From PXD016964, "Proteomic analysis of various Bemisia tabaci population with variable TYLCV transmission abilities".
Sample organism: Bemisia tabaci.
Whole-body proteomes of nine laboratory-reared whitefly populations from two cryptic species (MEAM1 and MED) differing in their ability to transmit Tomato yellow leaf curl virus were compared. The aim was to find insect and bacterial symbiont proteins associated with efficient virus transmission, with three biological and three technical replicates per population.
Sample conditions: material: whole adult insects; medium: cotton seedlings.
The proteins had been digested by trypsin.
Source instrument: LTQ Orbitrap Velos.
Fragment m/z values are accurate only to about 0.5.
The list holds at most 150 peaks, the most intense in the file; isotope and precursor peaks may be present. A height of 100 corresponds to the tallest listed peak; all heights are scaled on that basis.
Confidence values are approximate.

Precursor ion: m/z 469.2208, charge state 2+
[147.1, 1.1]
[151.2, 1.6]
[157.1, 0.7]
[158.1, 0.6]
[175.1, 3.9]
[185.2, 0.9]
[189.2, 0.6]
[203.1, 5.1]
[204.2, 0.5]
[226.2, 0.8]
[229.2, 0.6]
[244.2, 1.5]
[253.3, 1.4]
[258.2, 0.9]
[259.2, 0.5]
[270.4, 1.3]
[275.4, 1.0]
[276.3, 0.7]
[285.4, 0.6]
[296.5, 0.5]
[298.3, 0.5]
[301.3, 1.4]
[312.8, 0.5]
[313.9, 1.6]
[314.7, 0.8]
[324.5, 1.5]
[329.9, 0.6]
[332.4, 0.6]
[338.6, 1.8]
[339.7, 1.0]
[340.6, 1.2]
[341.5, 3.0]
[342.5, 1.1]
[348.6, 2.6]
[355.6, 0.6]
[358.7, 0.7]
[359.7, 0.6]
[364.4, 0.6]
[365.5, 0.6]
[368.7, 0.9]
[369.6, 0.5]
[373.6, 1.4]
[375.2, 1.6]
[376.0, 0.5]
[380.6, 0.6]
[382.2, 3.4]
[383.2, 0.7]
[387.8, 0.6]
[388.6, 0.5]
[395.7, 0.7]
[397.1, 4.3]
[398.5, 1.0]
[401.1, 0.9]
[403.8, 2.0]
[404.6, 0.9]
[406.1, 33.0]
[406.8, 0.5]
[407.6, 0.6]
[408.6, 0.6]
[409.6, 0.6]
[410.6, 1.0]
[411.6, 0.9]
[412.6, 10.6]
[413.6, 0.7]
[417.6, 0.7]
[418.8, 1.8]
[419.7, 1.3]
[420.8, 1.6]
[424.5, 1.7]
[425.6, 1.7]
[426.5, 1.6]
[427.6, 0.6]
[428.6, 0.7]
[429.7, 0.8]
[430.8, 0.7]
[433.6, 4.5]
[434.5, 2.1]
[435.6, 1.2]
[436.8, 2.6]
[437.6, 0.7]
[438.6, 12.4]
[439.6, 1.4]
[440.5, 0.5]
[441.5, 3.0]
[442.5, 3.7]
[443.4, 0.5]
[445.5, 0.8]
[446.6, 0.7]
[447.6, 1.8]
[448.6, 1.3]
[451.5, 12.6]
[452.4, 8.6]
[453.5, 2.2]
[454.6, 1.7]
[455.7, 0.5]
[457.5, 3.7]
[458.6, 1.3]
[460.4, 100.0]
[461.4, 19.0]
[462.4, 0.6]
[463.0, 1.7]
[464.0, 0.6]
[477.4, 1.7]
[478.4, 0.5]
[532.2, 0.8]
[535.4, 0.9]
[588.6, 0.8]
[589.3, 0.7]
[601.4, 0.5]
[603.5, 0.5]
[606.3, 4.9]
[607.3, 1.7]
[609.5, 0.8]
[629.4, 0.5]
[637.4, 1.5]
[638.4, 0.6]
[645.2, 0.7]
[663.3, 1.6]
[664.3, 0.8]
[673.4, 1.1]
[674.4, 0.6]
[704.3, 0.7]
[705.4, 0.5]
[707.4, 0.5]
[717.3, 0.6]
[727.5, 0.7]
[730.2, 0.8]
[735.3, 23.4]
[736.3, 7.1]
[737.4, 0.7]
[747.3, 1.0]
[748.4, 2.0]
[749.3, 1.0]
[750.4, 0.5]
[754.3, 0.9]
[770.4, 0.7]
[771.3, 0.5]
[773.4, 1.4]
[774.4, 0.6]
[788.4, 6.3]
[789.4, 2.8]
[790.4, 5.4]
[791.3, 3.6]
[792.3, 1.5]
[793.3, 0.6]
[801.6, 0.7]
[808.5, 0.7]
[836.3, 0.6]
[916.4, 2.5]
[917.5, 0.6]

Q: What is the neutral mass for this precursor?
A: First m/z − 1.00728, then × 2: 936.427 Da.

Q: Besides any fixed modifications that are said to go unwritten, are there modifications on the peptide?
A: No, there is none to report.

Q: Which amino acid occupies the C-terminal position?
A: Lysine (K).

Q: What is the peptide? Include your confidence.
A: TTEEAMQK (confidence 99%)

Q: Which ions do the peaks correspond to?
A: 175.1 a2, 203.1 b2, 406.1 y3, 460.4 parent-H2O++, 606.3 y5, 607.3 y5 isotope, 735.3 y6, 736.3 y6 isotope, 791.3 b7, 792.3 b7 isotope

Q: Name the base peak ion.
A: The ion at m/z 460.4 is parent-H2O++, corresponding to the whole peptide after loss of water.

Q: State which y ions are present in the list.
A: y3, y5 and y6.

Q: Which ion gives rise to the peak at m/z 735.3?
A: The identity of the m/z 735.3 peak is y6: the last 6 residues (EEAMQK), charge 1+.

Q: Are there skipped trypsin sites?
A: Missed sites: 0.